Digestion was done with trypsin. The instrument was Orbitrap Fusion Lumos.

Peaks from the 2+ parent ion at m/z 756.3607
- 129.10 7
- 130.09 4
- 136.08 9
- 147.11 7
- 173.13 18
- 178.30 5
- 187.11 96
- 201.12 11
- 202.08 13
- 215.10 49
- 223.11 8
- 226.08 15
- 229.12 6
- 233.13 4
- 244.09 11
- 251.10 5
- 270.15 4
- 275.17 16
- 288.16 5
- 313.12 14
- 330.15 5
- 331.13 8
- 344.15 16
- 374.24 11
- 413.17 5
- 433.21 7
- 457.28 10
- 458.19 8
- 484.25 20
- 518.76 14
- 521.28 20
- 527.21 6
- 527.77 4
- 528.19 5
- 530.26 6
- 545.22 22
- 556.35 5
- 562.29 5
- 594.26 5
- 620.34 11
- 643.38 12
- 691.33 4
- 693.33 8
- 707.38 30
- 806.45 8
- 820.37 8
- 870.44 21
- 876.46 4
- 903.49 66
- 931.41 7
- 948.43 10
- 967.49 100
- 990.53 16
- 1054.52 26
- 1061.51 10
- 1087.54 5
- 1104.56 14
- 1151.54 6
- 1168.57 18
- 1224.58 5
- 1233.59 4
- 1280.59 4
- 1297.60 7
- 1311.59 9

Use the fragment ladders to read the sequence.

Precursor m/z 756.3607 at 2+ works out to 1510.707 Da neutral mass.

y series (read from the C-terminus; start 19.018, water plus a proton):
y1 147.11: +128.09 = K
y ion 275.17: +128.06 = possibly Q, or A + G (order not shown)
y ion 374.24: +99.07 = V
y ion 521.28: +147.04 = M(+15.99)
y ion 620.34: +99.06 = V
y ion 707.38: +87.04 = S
y ion 870.44: +163.06 = Y
y ion 967.49: +97.05 = P
y ion 1054.52: +87.03 = S
y ion 1168.57: +114.05 = N
y ion 1297.60: +129.03 = perhaps E
Delta mass, final y ion to intact peptide (MH+): 214.11 = possibly D + V, or L/I + T (order not shown)

b-ion series, N-terminus onward, starting at 1.007 (a proton):
b2 215.10: +214.09 = possibly D + V (order not shown)
b3 344.15: +129.05 = perhaps E
b4 458.19: +114.04 = N
b5 545.22: +87.03 = S

These singly charged ions give only part of the sequence: <214.09><129.05>NSPYSVM(ox)V<128.06>K.

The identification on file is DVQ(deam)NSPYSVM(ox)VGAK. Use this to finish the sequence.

214.09 Da is DV, whose residues add up to 214.095.
129.05 Da is Q(deam), whose residues add up to 129.043.
128.06 Da is GA, whose residues add up to 128.059.
Whole peptide: calculated 1510.697 Da, measured 1510.707.

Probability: 99%
Assignments:
129.10  y1-H2O
130.09  y1-NH3
136.08  imm Y
147.11  y1
187.11  a2
201.12  y2-NH3
202.08  int(NS)
215.10  b2
223.11  int(YS-CO)
229.12  int(VQ(deam))
244.09  int(Q(deam)N)
251.10  int(YS)
275.17  y3
313.12  int(Q(deam)NS-H2O)
331.13  int(Q(deam)NS)
344.15  b3
374.24  y4
433.21  int(SVM(ox)V)
457.28  y5-CH4SO
458.19  b4
484.25  y9²⁺
518.76  y10-H2O²⁺
521.28  y5
527.21  b5-H2O
527.77  y10²⁺
528.19  b5-NH3
545.22  b5
556.35  y6-CH4SO
594.26  int(PYSVM(ox))
620.34  y6
643.38  y7-CH4SO
693.33  int(PYSVM(ox)V)
707.38  y7
806.45  y8-CH4SO
870.44  y8
903.49  y9-CH4SO
967.49  y9
990.53  y10-CH4SO
1054.52  y10
1104.56  y11-CH4SO
1151.54  y11-NH3
1168.57  y11
1280.59  y12-NH3
1297.60  y12